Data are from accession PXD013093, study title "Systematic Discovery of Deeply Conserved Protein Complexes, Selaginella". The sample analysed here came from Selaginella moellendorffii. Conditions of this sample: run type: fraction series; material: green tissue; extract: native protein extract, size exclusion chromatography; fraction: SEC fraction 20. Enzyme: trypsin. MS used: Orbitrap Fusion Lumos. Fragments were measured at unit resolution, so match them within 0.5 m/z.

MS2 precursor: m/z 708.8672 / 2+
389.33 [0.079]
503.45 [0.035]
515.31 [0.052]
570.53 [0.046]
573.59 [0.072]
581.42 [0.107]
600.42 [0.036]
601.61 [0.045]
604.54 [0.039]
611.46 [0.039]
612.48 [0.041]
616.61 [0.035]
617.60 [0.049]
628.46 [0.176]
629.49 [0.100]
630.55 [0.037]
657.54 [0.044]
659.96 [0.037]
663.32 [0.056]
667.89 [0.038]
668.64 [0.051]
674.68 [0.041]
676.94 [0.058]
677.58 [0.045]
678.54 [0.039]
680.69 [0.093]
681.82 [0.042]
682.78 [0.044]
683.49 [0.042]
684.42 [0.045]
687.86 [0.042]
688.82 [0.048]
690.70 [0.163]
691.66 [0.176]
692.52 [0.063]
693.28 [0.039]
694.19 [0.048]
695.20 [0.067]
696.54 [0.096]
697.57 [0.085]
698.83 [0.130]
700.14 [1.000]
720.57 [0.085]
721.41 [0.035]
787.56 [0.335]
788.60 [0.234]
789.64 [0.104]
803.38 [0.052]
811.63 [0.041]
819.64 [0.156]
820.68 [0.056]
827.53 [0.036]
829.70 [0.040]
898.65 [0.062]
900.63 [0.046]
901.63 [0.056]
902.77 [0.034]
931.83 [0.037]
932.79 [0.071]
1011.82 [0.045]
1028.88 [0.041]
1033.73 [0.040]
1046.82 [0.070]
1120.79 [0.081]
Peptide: QGNANLVM(ox)ALAGNK
Conf.: confident, 99%
Mods: oxidation on M8 | Formula: C58H101N19O20S | Precursor error: +0.5 ppm | From protein: Rab family GTPase (Rab5-1, D8SWR5) | Position in protein: 111-124 | Protein's organism: Selaginella moellendorffii | Measured neutral mass: 1415.720 Da | Order not fixed by the main ion series: Q1-A4, A9-L10, A11-K14
Assignments:
389.33  y4+
570.53  a6+
573.59  y6+
581.42  b6-NH3+
680.69  b7-NH3+
681.82  b7-NH3+ iso1
700.14  precursor-H2O++
720.57  y7+
721.41  y7+ iso1
819.64  y8+
820.68  y8+ iso1
827.53  b8-NH3+
898.65  b9-NH3+
932.79  y9+
1046.82  y10+